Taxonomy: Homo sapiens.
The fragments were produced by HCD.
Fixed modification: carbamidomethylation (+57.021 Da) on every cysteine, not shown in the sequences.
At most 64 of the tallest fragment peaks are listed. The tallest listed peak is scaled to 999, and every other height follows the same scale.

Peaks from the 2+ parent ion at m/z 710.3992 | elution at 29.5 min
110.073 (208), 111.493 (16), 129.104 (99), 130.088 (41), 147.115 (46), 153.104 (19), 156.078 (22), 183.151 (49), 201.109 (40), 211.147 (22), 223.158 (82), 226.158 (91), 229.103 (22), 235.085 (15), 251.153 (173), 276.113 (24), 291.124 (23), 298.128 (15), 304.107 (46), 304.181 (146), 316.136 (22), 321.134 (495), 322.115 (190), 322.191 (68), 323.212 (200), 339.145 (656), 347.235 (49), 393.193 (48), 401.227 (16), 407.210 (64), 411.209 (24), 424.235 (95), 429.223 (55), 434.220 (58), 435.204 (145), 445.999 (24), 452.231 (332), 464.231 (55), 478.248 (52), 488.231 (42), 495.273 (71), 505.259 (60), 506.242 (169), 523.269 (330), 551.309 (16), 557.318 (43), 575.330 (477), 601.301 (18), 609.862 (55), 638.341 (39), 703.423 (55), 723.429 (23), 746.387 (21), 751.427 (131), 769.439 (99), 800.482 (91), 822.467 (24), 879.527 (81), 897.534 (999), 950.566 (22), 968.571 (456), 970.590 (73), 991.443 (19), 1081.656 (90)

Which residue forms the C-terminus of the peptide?
It is lysine (K).

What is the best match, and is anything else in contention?
SNHLAPPKPMSLK
Est. probability: 99%
Other possibilities: n/a

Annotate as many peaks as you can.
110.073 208 imm. H
111.493 16 unassigned
129.104 99 y(1)-H2O
130.088 41 y(1)-NH3
147.115 46 y(1)
153.104 19 unassigned
156.078 22 unassigned
183.151 49 unassigned
201.109 40 int PM-CO
211.147 22 unassigned
223.158 82 int HL-CO
226.158 91 int PK
229.103 22 int PM
235.085 15 unassigned
251.153 173 int HL
276.113 24 unassigned
291.124 23 unassigned
298.128 15 int PMS-H2O
304.107 46 unassigned
304.181 146 unassigned
316.136 22 int PMS
321.134 495 b(3)-H2O
322.115 190 unassigned
322.191 68 int HLA
323.212 200 int PPK
339.145 656 b(3)
347.235 49 y(3)
393.193 48 unassigned
401.227 16 unassigned
407.210 64 unassigned
411.209 24 unassigned
424.235 95 a(4)
429.223 55 int PMSL
434.220 58 b(4)-H2O
435.204 145 b(4)-NH3
445.999 24 unassigned
452.231 332 b(4)
464.231 55 unassigned
478.248 52 unassigned
488.231 42 unassigned
495.273 71 a(5)
505.259 60 b(5)-H2O
506.242 169 b(5)-NH3
523.269 330 b(5)
551.309 16 int PPKPM
557.318 43 y(5)-H2O
575.330 477 y(5)
601.301 18 unassigned
609.862 55 y(11)++
638.341 39 int PPKPMS
703.423 55 y(6)
723.429 23 unassigned
746.387 21 unassigned
751.427 131 unassigned
769.439 99 unassigned
800.482 91 y(7)
822.467 24 unassigned
879.527 81 y(8)-H2O
897.534 999 y(8)
950.566 22 y(9)-H2O
968.571 456 y(9)
970.590 73 unassigned
991.443 19 unassigned
1081.656 90 y(10)

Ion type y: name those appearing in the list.
y1, y3, y5, y6, y7, y8, y9, y10 and y11.

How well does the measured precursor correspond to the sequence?
The mass error is +9.5 ppm, as the calculated m/z is 710.3925.

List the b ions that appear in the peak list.
b3, b4 and b5.

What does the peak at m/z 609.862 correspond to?
The m/z 609.862 peak is y(11)++, meaning the last 11 residues (HLAPPKPMSLK), charge 2+.